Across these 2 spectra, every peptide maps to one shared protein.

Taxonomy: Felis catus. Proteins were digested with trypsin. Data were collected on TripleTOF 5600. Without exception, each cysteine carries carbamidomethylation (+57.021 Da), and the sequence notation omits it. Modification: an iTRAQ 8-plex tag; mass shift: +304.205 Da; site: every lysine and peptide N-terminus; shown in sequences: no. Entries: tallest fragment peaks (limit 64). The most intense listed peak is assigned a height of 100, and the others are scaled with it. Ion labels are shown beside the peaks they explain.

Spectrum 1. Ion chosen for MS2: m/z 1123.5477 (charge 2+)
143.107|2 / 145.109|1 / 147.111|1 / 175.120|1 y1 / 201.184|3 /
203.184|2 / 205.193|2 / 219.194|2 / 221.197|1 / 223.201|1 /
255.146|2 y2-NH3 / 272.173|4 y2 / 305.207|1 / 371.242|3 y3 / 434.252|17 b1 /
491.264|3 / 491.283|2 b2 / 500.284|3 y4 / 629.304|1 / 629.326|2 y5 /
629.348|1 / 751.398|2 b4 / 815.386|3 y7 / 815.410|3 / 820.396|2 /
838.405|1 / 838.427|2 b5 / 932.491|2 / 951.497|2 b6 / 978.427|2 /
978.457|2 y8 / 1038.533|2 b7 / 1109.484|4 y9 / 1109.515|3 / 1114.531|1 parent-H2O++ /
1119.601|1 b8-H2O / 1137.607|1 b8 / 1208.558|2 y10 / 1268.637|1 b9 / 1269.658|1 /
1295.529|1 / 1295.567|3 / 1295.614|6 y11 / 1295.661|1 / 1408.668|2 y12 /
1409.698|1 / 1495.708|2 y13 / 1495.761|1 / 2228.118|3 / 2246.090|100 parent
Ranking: {"EGPYSISVMYGEEEVPR": "almost certain, 99%"}

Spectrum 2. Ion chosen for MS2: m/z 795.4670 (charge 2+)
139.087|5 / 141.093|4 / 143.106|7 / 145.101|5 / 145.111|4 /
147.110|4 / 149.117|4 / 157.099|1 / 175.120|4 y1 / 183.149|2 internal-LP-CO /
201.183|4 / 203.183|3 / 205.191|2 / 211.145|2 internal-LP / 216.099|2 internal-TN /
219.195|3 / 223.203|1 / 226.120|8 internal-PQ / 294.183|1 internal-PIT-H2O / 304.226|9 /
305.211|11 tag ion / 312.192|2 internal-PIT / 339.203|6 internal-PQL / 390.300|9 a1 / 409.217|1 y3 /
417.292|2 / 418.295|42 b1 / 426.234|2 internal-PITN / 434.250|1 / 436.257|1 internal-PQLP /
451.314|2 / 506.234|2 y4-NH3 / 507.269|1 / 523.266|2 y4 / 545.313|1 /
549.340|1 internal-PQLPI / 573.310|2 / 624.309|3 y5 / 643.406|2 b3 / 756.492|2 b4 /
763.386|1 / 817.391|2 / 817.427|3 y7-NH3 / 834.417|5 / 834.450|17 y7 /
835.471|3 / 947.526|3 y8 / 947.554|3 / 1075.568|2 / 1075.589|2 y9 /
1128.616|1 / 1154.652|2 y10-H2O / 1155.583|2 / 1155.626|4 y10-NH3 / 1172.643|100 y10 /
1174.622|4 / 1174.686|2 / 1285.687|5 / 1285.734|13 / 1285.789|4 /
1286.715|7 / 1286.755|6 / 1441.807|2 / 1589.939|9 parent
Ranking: {"LPQLPITNFSR": "almost certain, 99%"}

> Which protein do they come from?
Calponin-homology (CH) domain-containing protein (FLNA, A0ABI7VSR4).